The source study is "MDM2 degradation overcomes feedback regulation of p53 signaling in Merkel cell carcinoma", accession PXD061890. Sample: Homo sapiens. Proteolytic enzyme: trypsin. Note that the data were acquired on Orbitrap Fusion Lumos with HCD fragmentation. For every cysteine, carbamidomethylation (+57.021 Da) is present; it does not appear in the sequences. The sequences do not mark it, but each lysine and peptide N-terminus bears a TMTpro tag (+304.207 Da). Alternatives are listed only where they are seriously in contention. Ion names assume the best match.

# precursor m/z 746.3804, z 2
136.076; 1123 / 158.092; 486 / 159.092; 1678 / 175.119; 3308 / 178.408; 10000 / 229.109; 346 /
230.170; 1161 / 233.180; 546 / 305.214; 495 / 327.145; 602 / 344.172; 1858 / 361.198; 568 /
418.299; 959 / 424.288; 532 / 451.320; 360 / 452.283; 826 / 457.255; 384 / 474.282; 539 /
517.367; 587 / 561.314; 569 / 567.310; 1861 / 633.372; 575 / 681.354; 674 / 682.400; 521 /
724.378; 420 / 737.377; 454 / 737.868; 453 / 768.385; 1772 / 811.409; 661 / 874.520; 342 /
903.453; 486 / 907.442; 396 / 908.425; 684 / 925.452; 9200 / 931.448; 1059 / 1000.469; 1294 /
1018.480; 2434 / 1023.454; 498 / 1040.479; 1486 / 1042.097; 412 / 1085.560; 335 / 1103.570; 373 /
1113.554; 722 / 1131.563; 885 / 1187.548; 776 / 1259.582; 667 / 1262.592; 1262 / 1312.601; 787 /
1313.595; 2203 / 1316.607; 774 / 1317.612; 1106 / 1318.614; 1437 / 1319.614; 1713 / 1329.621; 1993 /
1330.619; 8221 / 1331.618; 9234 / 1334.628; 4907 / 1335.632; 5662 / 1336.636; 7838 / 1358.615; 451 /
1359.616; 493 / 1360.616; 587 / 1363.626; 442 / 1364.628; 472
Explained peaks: 175.119 (y1 +R), 361.198 (y2 +W), 474.282 (y3 +L), 561.314 (y4 +S), 724.378 (y5 +Y), 811.409 (y6 +S), 925.452 (y7 +N), 1040.479 (y8 +D), 452.283 (b1 +F), 567.310 (b2 +D), 681.354 (b3 +N), 768.385 (b4 +S), 931.448 (b5 +Y), 1018.480 (b6 +S), 1131.563 (b7 +L), 158.092 (y1-NH3), 344.172 (y2-NH3), 457.255 (y3-NH3), 907.442 (y7-H2O), 908.425 (y7-NH3), 1023.454 (y8-NH3), 1000.469 (b6-H2O), 1113.554 (b7-H2O), 424.288 (a1), 903.453 (a5), 1103.570 (a7), 737.377 (p-H2O^2), 737.868 (p-NH3^2), 136.076 (Imm-Y), 159.092 (Imm-W), 305.214 (cleaved tag)
Suggested sequence: FDNSYSLWR (prob. 99%)
Monoisotopic mass: 1490.7479 Da | Precursor error: -1.1 ppm | Cleavages seen: 8 of 8 | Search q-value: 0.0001 | Organism: Homo sapiens | Observed mass: 1490.746 Da | Order taken from the database: none